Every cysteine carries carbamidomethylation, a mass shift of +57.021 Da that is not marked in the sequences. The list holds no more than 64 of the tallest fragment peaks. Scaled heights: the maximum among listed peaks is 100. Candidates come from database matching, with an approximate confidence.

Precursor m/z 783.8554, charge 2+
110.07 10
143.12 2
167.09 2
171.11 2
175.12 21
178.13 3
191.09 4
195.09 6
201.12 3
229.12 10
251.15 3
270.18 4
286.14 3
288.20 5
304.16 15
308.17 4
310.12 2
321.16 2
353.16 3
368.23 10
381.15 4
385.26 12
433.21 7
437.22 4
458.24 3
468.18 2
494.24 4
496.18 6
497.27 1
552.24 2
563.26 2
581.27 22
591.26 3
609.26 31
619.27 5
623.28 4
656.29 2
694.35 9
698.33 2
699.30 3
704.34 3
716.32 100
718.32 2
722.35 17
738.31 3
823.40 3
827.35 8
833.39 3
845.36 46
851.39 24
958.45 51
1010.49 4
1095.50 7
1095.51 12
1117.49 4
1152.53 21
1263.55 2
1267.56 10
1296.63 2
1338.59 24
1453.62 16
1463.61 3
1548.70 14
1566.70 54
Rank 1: IDADGHLEPGEEER (confidence 0.99)
Formula: C64H99N19O27 | Monoisotopic mass: 1565.6958 Da | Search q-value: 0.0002 | Order taken from the database: G10-E11
Fragment annotation:
110.07 10 imm. H
143.12 2 none
167.09 2 internal GH-CO
171.11 2 none
175.12 21 y1
178.13 3 none
191.09 4 none
195.09 6 internal GH
201.12 3 a2
229.12 10 b2
251.15 3 internal HL
270.18 4 none
286.14 3 none
288.20 5 none
304.16 15 y2
308.17 4 internal GHL
310.12 2 internal DGH
321.16 2 none
353.16 3 none
368.23 10 none
381.15 4 internal ADGH
385.26 12 none
433.21 7 y3
437.22 4 internal GHLE
458.24 3 none
468.18 2 none
494.24 4 none
496.18 6 none
497.27 1 none
552.24 2 none
563.26 2 none
581.27 22 a6
591.26 3 b6-H2O
609.26 31 b6
619.27 5 y5
623.28 4 b12-H2O^2+
656.29 2 none
694.35 9 a7
698.33 2 none
699.30 3 y6-NH3
704.34 3 b7-H2O
716.32 100 y6
718.32 2 none
722.35 17 b7
738.31 3 none
823.40 3 a8
827.35 8 y7-H2O
833.39 3 b8-H2O
845.36 46 y7
851.39 24 b8
958.45 51 y8
1010.49 4 none
1095.50 7 y9
1095.51 12 none
1117.49 4 none
1152.53 21 y10
1263.55 2 b12
1267.56 10 y11
1296.63 2 none
1338.59 24 y12
1453.62 16 y13
1463.61 3 none
1548.70 14 none
1566.70 54 parent

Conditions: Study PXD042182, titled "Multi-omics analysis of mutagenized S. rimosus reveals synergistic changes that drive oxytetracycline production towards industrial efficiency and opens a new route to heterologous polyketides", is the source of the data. Material from Streptomyces rimosus subsp. rimosus was analysed. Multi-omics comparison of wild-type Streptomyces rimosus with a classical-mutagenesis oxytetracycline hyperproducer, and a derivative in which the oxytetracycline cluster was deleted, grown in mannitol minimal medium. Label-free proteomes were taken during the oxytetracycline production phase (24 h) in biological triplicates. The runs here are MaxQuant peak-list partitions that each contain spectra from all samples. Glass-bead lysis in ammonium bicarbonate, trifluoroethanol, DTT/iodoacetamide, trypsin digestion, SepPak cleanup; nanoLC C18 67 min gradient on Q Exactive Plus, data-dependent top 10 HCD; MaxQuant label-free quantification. Experimental condition: material: cells. Digestion enzyme: trypsin. Fragment peaks have been charge-reduced to 1+ wherever their charge could be determined.